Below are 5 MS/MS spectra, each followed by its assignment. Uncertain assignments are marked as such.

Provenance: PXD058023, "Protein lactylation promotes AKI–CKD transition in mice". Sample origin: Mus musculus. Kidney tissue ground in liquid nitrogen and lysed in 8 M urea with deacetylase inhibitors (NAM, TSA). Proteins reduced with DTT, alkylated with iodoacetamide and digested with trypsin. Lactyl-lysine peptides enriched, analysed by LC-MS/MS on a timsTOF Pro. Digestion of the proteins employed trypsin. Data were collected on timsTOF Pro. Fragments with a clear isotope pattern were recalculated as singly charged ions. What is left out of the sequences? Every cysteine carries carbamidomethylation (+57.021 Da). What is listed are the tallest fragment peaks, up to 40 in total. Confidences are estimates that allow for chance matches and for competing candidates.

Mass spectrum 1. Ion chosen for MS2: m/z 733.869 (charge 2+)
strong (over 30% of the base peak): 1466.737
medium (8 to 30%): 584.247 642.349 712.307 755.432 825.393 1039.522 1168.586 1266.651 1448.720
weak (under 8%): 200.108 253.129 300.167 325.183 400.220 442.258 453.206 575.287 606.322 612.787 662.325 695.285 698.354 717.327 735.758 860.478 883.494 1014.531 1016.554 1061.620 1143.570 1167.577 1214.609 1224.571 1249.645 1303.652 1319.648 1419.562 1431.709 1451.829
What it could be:
#1 AEVQK[hydroxyisobutyryl]LQMEAPH (0.90)
Modifications: hydroxyisobutyrylation on K5 | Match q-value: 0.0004 | From protein: Eukaryotic initiation factor 4A-I (Eif4a1, P60843) | Measured neutral mass: 1465.723 Da
Fragment assignments: 253.129 y2, 453.206 y4, 584.247 y5, 712.307 y6, 825.393 y7, 1039.522 y8, 1167.577 y9, 1266.651 y10, 698.354 y11++, 642.349 b5, 755.432 b6, 883.494 b7, 1014.531 b8, 1143.570 b9, 1214.609 b10, 695.285 y6-NH3, 575.287 y9-H2O++, 1466.737 prec

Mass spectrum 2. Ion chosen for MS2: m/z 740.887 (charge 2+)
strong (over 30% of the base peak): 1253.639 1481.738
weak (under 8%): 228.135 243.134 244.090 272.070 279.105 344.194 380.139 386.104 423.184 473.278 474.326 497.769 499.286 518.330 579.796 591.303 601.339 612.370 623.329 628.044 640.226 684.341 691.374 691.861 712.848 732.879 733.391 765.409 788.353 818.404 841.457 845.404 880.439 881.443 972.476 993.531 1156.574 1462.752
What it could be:
#1 VQPYLDEFQK[hydroxyisobutyryl]K (0.65)
#2 VQPYLDEFQKK[hydroxyisobutyryl] (0.25)
The doubt is over which residue is modified.
Measured neutral mass: 1479.759 Da
Fragment assignments, taking the likeliest candidate: 765.409 y5, 880.439 y6, 993.531 y7, 1156.574 y8, 1253.639 y9, 228.135 b2, 601.339 b5, 845.404 b7, 881.443 y6 isotope

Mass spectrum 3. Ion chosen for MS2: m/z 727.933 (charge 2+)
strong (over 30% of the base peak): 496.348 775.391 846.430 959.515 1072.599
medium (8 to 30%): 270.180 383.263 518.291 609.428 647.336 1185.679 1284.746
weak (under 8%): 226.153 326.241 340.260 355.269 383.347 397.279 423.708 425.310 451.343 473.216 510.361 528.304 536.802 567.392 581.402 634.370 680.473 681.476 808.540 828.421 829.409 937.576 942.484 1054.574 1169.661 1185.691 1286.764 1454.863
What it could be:
#1 AVVLLIAQEK[hydroxyisobutyryl]ER (0.90)
Modifications: hydroxyisobutyrylation on K10 | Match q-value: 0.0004 | Measured neutral mass: 1453.851 Da
Fragment assignments: 518.291 y3, 647.336 y4, 775.391 y5, 846.430 y6, 959.515 y7, 1072.599 y8, 536.802 y8++, 1185.679 y9, 1284.746 y10, 270.180 b3, 383.263 b4, 496.348 b5, 609.428 b6, 680.473 b7, 937.576 b9, 828.421 y6-H2O, 829.409 y6-NH3, 942.484 y7-NH3, 1054.574 y8-H2O, 634.370 y10-NH3++, 355.269 a4, 326.241 VLL internal, 340.260 LLI internal, 425.310 VVLL internal

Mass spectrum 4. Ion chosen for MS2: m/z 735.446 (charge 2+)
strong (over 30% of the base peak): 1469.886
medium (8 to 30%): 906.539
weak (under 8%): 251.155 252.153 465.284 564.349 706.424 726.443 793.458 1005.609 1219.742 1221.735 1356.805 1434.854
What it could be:
#1 LHK[hydroxyisobutyryl]VISSILAFR (0.90)
Modifications: hydroxyisobutyrylation on K3 | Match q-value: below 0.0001 | From protein: Aminoacylase-1 (Acy1, Q99JW2) | Measured neutral mass: 1468.877 Da
Fragment assignments: 706.424 y6, 793.458 y7, 906.539 y8, 1005.609 y9, 1219.742 y10, 1356.805 y11, 465.284 b3, 564.349 b4, 726.443 prec-H2O++, 1469.886 prec

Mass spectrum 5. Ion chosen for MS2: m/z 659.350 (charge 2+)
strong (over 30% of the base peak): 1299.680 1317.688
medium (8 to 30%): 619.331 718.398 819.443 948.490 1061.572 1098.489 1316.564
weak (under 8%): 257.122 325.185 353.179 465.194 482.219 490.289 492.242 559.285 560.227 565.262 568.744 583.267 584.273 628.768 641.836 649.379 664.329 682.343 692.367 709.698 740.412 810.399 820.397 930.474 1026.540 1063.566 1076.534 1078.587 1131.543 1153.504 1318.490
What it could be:
#1 QQLETVEK[hydroxyisobutyryl]EK (0.85)
Modifications: hydroxyisobutyrylation on K8 | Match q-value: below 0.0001 | From protein: Nuclear mitotic apparatus protein 1 (Numa1, E9Q7G0) | Measured neutral mass: 1316.685 Da
Fragment assignments: 490.289 y3, 619.331 y4, 718.398 y5, 819.443 y6, 948.490 y7, 1061.572 y8, 257.122 b2, 930.474 y7-H2O, 353.179 b3-NH3, 482.219 b4-NH3, 583.267 b5-NH3, 682.343 b6-NH3, 810.399 b7-H2O, 1317.688 prec